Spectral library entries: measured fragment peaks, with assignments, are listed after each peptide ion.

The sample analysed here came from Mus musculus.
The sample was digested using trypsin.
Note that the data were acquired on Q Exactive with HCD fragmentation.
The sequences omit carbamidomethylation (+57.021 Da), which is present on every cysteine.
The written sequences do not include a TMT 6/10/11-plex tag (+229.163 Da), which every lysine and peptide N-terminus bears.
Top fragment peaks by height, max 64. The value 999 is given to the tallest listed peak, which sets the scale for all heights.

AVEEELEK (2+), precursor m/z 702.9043
MZ=173.150|INT=38
MZ=176.160|INT=43
MZ=186.153|INT=51
MZ=188.160|INT=63
MZ=229.167|INT=40
MZ=230.170|INT=999 cleaved tag
MZ=248.181|INT=16
MZ=313.245|INT=19
MZ=373.276|INT=39
MZ=376.276|INT=439 y_1
MZ=386.259|INT=16
MZ=401.271|INT=96
MZ=463.309|INT=110
MZ=475.345|INT=46
MZ=487.308|INT=16 y_2-H2O
MZ=501.324|INT=47 a_3
MZ=505.318|INT=103 y_2
MZ=529.319|INT=105 b_3
MZ=576.393|INT=184
MZ=617.379|INT=20
MZ=618.405|INT=148 y_3
MZ=630.370|INT=19 a_4
MZ=652.895|INT=296
MZ=658.361|INT=119 b_4
MZ=673.412|INT=72
MZ=681.913|INT=18
MZ=682.414|INT=351
MZ=686.401|INT=16
MZ=687.390|INT=17
MZ=691.419|INT=155
MZ=693.899|INT=51 precursor-H2O²⁺
MZ=694.901|INT=51
MZ=695.403|INT=351
MZ=699.388|INT=58
MZ=716.415|INT=54
MZ=747.447|INT=69 y_4
MZ=759.411|INT=62 a_5
MZ=787.405|INT=160 b_5
MZ=814.414|INT=119
MZ=831.439|INT=56
MZ=858.480|INT=16 y_5-H2O
MZ=872.493|INT=21 a_6
MZ=876.488|INT=87 y_5
MZ=900.489|INT=104 b_6
MZ=907.496|INT=47
MZ=929.510|INT=17
MZ=1006.562|INT=55
MZ=1029.532|INT=88 b_7
MZ=1047.543|INT=51
MZ=1094.557|INT=16
MZ=1147.656|INT=61
MZ=1149.665|INT=52
MZ=1175.633|INT=54
MZ=1205.694|INT=19
MZ=1206.695|INT=40
MZ=1208.704|INT=54
MZ=1214.646|INT=17
MZ=1230.651|INT=38
MZ=1231.658|INT=59
MZ=1232.674|INT=97
MZ=1234.674|INT=68
MZ=1246.673|INT=104
MZ=1247.674|INT=272
MZ=1249.681|INT=281
Certainty: 0.98

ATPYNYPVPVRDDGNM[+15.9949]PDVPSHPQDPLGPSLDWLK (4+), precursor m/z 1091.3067
MZ=110.072|INT=999 Imm-H
MZ=115.087|INT=124
MZ=136.076|INT=246 Imm-Y
MZ=169.134|INT=86
MZ=183.150|INT=96
MZ=185.092|INT=90 int. PS
MZ=213.087|INT=118 int. PD
MZ=226.119|INT=211 int. PQ
MZ=230.171|INT=692 cleaved tag
MZ=235.119|INT=112 int. HP
MZ=244.093|INT=69 int. QD
MZ=273.213|INT=241 a_1
MZ=294.157|INT=121
MZ=301.208|INT=505 b_1
MZ=304.141|INT=120 int. PSH-H2O
MZ=322.152|INT=112 int. PSH
MZ=324.119|INT=127
MZ=341.146|INT=640 int. PQD
MZ=345.167|INT=76
MZ=358.229|INT=169
MZ=374.261|INT=198 a_2
MZ=375.167|INT=79 int. PYN
MZ=376.276|INT=829 y_1
MZ=393.225|INT=72
MZ=402.256|INT=646 b_2
MZ=421.221|INT=71 int. VPSH
MZ=460.194|INT=83
MZ=478.205|INT=72 int. HPQD
MZ=489.361|INT=402 y_2
MZ=662.292|INT=260 int. PSHPQD
MZ=662.373|INT=117 b_4
MZ=675.440|INT=934 y_3
MZ=677.902|INT=117 y_10²⁺
MZ=680.361|INT=75
MZ=761.359|INT=106
MZ=776.415|INT=363 b_5
MZ=790.467|INT=263 y_4
MZ=801.928|INT=101 b_12²⁺
MZ=802.431|INT=119 b_12²⁺ isotope
MZ=847.973|INT=77 y_13²⁺
MZ=859.441|INT=443 b_13²⁺
MZ=903.549|INT=92 y_5
MZ=911.484|INT=106 a_6
MZ=930.979|INT=71
MZ=931.478|INT=102
MZ=939.479|INT=286 b_6
MZ=944.975|INT=137 b_15²⁺
MZ=945.477|INT=213 b_15²⁺ isotope
MZ=982.475|INT=118
MZ=986.496|INT=101
MZ=1018.992|INT=74
MZ=1076.059|INT=71
MZ=1084.526|INT=101
MZ=1087.639|INT=270 y_7
MZ=1093.035|INT=680
MZ=1124.532|INT=108 b_18²⁺
MZ=1125.037|INT=167 b_18²⁺ isotope
MZ=1135.600|INT=132 b_8
MZ=1142.067|INT=143
MZ=1144.660|INT=311 y_8
MZ=1174.570|INT=92
MZ=1245.588|INT=69
MZ=1354.795|INT=455 y_10
MZ=1470.826|INT=69
Certainty: 0.99

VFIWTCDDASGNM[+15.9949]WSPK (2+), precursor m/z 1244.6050
MZ=100.104|INT=12
MZ=110.072|INT=27
MZ=120.081|INT=63 Imm-F
MZ=133.043|INT=21 Imm-C(cam)
MZ=136.076|INT=51
MZ=159.092|INT=30 Imm-W
MZ=173.150|INT=24
MZ=175.119|INT=32
MZ=175.157|INT=28
MZ=176.160|INT=40
MZ=186.153|INT=56
MZ=188.160|INT=96
MZ=191.049|INT=53
MZ=229.167|INT=34
MZ=230.170|INT=999 cleaved tag
MZ=233.165|INT=10
MZ=244.093|INT=35
MZ=248.181|INT=26
MZ=293.096|INT=11
MZ=301.244|INT=235 a_1
MZ=315.259|INT=30
MZ=328.256|INT=12
MZ=329.239|INT=399 b_1
MZ=338.117|INT=43
MZ=343.254|INT=53
MZ=376.276|INT=350 y_1
MZ=448.313|INT=84 a_2
MZ=471.314|INT=29
MZ=472.326|INT=11
MZ=473.329|INT=498 y_2
MZ=474.298|INT=13
MZ=476.308|INT=495 b_2
MZ=523.345|INT=193
MZ=527.332|INT=39
MZ=542.350|INT=42 y_3-H2O
MZ=560.361|INT=91 y_3
MZ=561.399|INT=71 a_3
MZ=576.323|INT=10
MZ=586.340|INT=22
MZ=589.392|INT=226 b_3
MZ=622.413|INT=39
MZ=667.357|INT=23
MZ=703.377|INT=22
MZ=723.459|INT=33
MZ=728.499|INT=25
MZ=746.438|INT=30 y_4
MZ=747.476|INT=30 a_4
MZ=772.937|INT=12
MZ=775.473|INT=65 b_4
MZ=829.480|INT=11 y_5-CH4SO
MZ=876.516|INT=34 b_5
MZ=886.523|INT=11
MZ=913.519|INT=21
MZ=921.037|INT=10
MZ=937.468|INT=12
MZ=937.557|INT=27
MZ=985.038|INT=12
MZ=1000.538|INT=21 y_7-CH4SO
MZ=1036.553|INT=12 b_6
MZ=1045.051|INT=13
MZ=1151.579|INT=24 b_7
MZ=1213.108|INT=29
MZ=1266.599|INT=23 b_8
MZ=1267.600|INT=29 b_8 isotope
Certainty: 0.99

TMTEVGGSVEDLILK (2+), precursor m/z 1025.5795
MZ=110.072|INT=38
MZ=120.081|INT=33
MZ=136.076|INT=31
MZ=173.150|INT=58
MZ=175.156|INT=62
MZ=176.160|INT=147
MZ=186.153|INT=50
MZ=188.160|INT=123
MZ=198.087|INT=51
MZ=229.118|INT=30 int. EV
MZ=230.170|INT=999 cleaved tag
MZ=248.181|INT=37
MZ=259.197|INT=41
MZ=287.192|INT=132
MZ=303.223|INT=144 a_1
MZ=313.207|INT=43
MZ=331.218|INT=395 b_1
MZ=343.255|INT=41
MZ=359.249|INT=28 y_1-NH3
MZ=375.274|INT=29
MZ=376.276|INT=802 y_1
MZ=434.264|INT=92 a_2
MZ=444.247|INT=34 b_2-H2O
MZ=462.259|INT=205 b_2
MZ=473.329|INT=143
MZ=475.344|INT=34
MZ=489.360|INT=492 y_2
MZ=519.280|INT=61
MZ=535.311|INT=56 a_3
MZ=545.296|INT=43 b_3-H2O
MZ=563.306|INT=189 b_3
MZ=602.444|INT=173 y_3
MZ=645.448|INT=34
MZ=648.323|INT=51
MZ=664.354|INT=142 a_4
MZ=674.338|INT=74 b_4-H2O
MZ=679.888|INT=81
MZ=692.349|INT=619 b_4
MZ=715.528|INT=308 y_4
MZ=763.422|INT=59 a_5
MZ=772.440|INT=55
MZ=791.418|INT=227 b_5
MZ=830.555|INT=72 y_5
MZ=848.439|INT=100 b_6
MZ=905.460|INT=81 b_7
MZ=959.598|INT=49 y_6
MZ=964.496|INT=30 a_8
MZ=974.481|INT=59 b_8-H2O
MZ=992.491|INT=77 b_8
MZ=1016.574|INT=33 precursor-H2O²⁺
MZ=1017.071|INT=49 precursor-NH3²⁺
MZ=1073.552|INT=36 b_9-H2O
MZ=1202.728|INT=38 y_9
MZ=1220.608|INT=31 b_10
MZ=1221.609|INT=32 b_10 isotope
MZ=1259.743|INT=83 y_10
MZ=1335.632|INT=135 b_11
MZ=1336.636|INT=138 b_11 isotope
MZ=1358.803|INT=40 y_11
MZ=1359.820|INT=42
MZ=1448.717|INT=61 b_12
MZ=1562.798|INT=37
MZ=1893.031|INT=30
MZ=1894.024|INT=40
Certainty: 0.99

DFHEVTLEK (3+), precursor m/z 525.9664
MZ=102.056|INT=260 Imm-E
MZ=110.068|INT=27
MZ=110.072|INT=999 Imm-H
MZ=120.081|INT=72 Imm-F
MZ=123.117|INT=28
MZ=136.076|INT=25
MZ=156.102|INT=24
MZ=158.118|INT=129
MZ=175.119|INT=96
MZ=176.093|INT=23
MZ=176.160|INT=69
MZ=183.113|INT=70 int. VT-H2O
MZ=186.076|INT=36
MZ=187.144|INT=147 int. TL-CO
MZ=188.128|INT=76
MZ=201.124|INT=62 int. VT
MZ=202.108|INT=185
MZ=215.139|INT=24 int. TL
MZ=230.171|INT=598 cleaved tag
MZ=245.150|INT=23
MZ=248.181|INT=25
MZ=249.099|INT=25
MZ=273.213|INT=117
MZ=284.186|INT=71
MZ=285.135|INT=103 int. FH
MZ=292.163|INT=27
MZ=293.185|INT=100
MZ=301.169|INT=955
MZ=301.208|INT=32
MZ=314.667|INT=30
MZ=315.166|INT=850 b_3²⁺
MZ=345.198|INT=524 b_1
MZ=358.229|INT=121
MZ=365.690|INT=198
MZ=375.252|INT=29
MZ=376.276|INT=578 y_1
MZ=379.688|INT=659 b_4²⁺
MZ=388.894|INT=70
MZ=406.220|INT=23
MZ=415.226|INT=60
MZ=417.245|INT=26
MZ=425.263|INT=26
MZ=429.221|INT=33 b_5²⁺
MZ=443.319|INT=38
MZ=447.311|INT=31
MZ=451.314|INT=29
MZ=458.281|INT=112
MZ=464.272|INT=261 a_2
MZ=470.741|INT=205 b_6-H2O²⁺
MZ=471.314|INT=72
MZ=487.309|INT=112 y_2-H2O
MZ=492.229|INT=26
MZ=492.266|INT=886 b_2
MZ=500.832|INT=33
MZ=505.319|INT=436 y_2
MZ=562.322|INT=30
MZ=585.336|INT=25
MZ=601.329|INT=138 a_3
MZ=618.404|INT=187 y_3
MZ=629.326|INT=346 b_3
MZ=701.443|INT=24 y_4-H2O
MZ=719.452|INT=244 y_4
MZ=758.365|INT=90 b_4
MZ=1490.259|INT=23
Certainty: 0.99